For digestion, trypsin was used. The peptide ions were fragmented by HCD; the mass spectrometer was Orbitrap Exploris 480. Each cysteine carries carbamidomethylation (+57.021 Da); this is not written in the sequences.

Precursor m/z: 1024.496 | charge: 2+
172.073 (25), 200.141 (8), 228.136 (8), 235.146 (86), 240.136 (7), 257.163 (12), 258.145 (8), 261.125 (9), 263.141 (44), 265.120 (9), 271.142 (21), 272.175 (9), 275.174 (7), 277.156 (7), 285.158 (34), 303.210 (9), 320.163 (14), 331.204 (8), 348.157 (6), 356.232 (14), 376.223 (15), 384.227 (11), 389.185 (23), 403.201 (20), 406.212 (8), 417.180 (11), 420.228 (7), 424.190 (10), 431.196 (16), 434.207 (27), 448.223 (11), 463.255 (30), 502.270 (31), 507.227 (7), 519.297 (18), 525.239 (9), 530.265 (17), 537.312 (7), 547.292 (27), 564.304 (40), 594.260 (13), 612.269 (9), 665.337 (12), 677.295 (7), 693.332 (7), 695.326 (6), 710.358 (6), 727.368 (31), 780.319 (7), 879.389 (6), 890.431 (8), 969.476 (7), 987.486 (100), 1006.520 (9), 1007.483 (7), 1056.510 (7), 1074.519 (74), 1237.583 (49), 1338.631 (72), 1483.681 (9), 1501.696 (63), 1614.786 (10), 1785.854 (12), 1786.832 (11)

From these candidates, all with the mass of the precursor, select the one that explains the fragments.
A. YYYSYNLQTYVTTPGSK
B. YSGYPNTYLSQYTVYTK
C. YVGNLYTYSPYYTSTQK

Option C, YVGNLYTYSPYYTSTQK. For the b and y ions, the match counts are 0 for A, 0 for B and 18 for C.

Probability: 99%
Annotation: y2 at 275.174, y3 at 376.223, y4 at 463.255, y5 at 564.304, y6 at 727.368, y7 at 890.431, y8 at 987.486, y9 at 1074.519, y10 at 1237.583, y11 at 1338.631, y12 at 1501.696, y13 at 1614.786, y15 at 1785.854, b2 at 263.141, b3 at 320.163, b4 at 434.207, b5 at 547.292, b6 at 710.358, y2-H2O at 257.163, y2-NH3 at 258.145, y8-H2O at 969.476, y9-H2O at 1056.510, y12-H2O at 1483.681, b4-NH3 at 417.180, b5-NH3 at 530.265, b6-NH3 at 693.332, a2 at 235.146, a4 at 406.212, a5 at 519.297, internal GN at 172.073, internal NL-CO at 200.141, internal NL at 228.136, internal PY at 261.125, internal YT at 265.120, internal VGN at 271.142, internal LY at 277.156, internal GNL at 285.158, internal YSP at 348.157, internal VGNL at 384.227, internal PYY at 424.190, internal GNLY at 448.223, internal PYYT at 525.239, internal PYYTS at 612.269